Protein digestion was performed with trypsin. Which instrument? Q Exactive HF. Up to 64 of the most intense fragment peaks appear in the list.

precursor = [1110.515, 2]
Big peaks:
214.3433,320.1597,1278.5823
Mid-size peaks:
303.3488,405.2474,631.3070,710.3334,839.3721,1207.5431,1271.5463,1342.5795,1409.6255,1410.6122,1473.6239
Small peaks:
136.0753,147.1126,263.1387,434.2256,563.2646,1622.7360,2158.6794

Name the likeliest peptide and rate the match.
VYGLTNVMAGEM(ox)VEFETGEK - 99%

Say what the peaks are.
- 320.1597: b3
- 1278.5823: y12-CH4SO
- 1473.6239: y13
- 710.3334: y6
- 1271.5463: y11
- 1342.5795: y12
- 1207.5431: y11-CH4SO
- 1409.6255: y13-CH4SO
- 631.3070: b6-NH3
- 839.3721: y7
- 136.0753: immonium Y
- 1622.7360: y15-CH4SO
- 263.1387: b2
- 563.2646: y5
- 434.2256: y4
- 147.1126: y1

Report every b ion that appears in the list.
b2 and b3.

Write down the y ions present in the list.
y1, y4, y5, y6, y7, y11, y12 and y13.

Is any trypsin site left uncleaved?
None were missed.

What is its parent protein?
ATP synthase subunit alpha (atpA, B9L7Y5, Nautilia profundicola), residues 38 to 57.